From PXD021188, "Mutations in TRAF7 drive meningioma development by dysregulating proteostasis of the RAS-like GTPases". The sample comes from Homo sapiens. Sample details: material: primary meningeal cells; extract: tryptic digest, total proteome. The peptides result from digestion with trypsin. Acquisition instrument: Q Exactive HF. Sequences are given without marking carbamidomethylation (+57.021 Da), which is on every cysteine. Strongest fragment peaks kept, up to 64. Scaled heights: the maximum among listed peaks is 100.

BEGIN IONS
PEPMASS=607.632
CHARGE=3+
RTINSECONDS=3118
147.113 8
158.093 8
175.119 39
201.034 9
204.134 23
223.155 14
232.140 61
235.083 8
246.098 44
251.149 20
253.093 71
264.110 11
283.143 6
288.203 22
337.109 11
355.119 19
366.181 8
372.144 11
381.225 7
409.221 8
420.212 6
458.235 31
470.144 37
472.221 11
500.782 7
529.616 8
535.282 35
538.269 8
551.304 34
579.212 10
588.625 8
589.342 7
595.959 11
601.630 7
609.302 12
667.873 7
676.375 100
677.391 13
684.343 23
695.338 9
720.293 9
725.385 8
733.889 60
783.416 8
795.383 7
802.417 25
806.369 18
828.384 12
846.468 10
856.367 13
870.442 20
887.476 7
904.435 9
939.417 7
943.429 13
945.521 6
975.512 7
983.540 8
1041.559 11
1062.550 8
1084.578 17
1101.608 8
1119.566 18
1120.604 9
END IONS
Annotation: y1 +R at 175.119, y2 +G at 232.140, y4 +PE at 458.235, y8 at 887.476, y9(2+) +L at 500.782, y10 +T at 1101.608, y10(2+) at 551.304, y12(2+) +HL at 676.375, y13(2+) +D at 733.889, y14(2+) +H at 802.417, y14(3+) at 535.282, y15(3+) +C at 588.625, b3 +GCH at 355.119, b4 +D at 470.144, b6 +HL at 720.293, b14(2+) at 795.383, y1-17 at 158.093, y6-17 at 684.343, y7-17 at 783.416, y8-17 at 870.442, y10-17 at 1084.578, b3-18 at 337.109, prec-18(3+) at 601.630, HL-28 internal at 223.155, HL internal at 251.149, HD internal at 253.093
Sequence: GCHDHLTLSVSRPEGR (0.99)
Modifications: only the fixed ones
Chemical formula: C74H121N27O25S
Theoretical neutral mass: 1819.8748 Da
Intensity explained: 62%
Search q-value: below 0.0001
From protein: PDZ and LIM domain protein 4 (PDLIM4, P50479)
Residues: 71-86
Organism: Homo sapiens
Neutral mass: 1819.874 Da
Residues whose order the peaks leave open: H5-L6, S9-R12, P13-E14